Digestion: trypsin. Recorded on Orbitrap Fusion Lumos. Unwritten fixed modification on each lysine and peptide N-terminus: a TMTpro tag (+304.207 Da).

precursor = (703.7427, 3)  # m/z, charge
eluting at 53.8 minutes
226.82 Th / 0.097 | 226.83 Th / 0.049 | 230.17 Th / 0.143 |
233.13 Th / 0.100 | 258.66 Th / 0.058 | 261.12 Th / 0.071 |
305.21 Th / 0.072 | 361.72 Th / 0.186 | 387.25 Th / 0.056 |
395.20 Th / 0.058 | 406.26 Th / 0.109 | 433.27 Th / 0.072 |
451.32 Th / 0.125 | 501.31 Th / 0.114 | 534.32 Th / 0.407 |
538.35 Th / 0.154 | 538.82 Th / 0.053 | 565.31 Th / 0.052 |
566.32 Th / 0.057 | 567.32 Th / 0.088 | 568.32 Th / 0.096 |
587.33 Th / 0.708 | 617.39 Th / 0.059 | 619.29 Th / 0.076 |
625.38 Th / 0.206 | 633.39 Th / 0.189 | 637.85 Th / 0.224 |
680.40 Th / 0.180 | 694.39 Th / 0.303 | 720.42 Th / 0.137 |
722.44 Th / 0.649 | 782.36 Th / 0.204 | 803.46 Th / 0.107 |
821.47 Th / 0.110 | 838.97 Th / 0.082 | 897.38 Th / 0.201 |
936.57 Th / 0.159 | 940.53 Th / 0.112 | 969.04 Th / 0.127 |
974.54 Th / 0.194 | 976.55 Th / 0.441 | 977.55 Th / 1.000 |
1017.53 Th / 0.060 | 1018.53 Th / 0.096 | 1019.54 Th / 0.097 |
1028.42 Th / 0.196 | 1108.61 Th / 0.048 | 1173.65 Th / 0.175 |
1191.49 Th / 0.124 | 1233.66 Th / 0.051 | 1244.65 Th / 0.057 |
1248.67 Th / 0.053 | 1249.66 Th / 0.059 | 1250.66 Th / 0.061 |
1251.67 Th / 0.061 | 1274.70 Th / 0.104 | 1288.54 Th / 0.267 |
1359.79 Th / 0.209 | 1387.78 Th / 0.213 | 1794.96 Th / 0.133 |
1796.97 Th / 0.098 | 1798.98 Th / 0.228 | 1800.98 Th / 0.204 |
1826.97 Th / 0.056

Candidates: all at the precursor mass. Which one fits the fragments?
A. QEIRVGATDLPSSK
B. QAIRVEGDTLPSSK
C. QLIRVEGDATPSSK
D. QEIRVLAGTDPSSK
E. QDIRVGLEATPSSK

Answer: B
The matched b and y ions number 11 for A, 18 for B, 9 for C, 9 for D and 9 for E.

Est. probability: 0.99
Interpreted peaks:
* 587.33 = b8²⁺
* 722.44 = y4
* 694.39 = b10²⁺
* 637.85 = b9²⁺
* 1387.78 = b10
* 1359.79 = a10
* 625.38 = y3
* 361.72 = y4²⁺
* 1173.65 = b8
* 936.57 = y6
* 538.35 = y2
* 451.32 = y1
* 501.31 = b6²⁺
* 803.46 = y12²⁺
* 1274.70 = b9
* 433.27 = b1
* 305.21 = whole tag
* 617.39 = b3
* 387.25 = b4²⁺
* 1108.61 = y8
Likely co-fragmented peptide: TQVSTPYMDYSHGYR [z=3] - y3 395.20, b2 534.32, y5 619.29, b3 633.39, b4 720.42, y6 782.36, b5 821.47, y7 897.38, y8 1028.42, y9 1191.49, y10 1288.54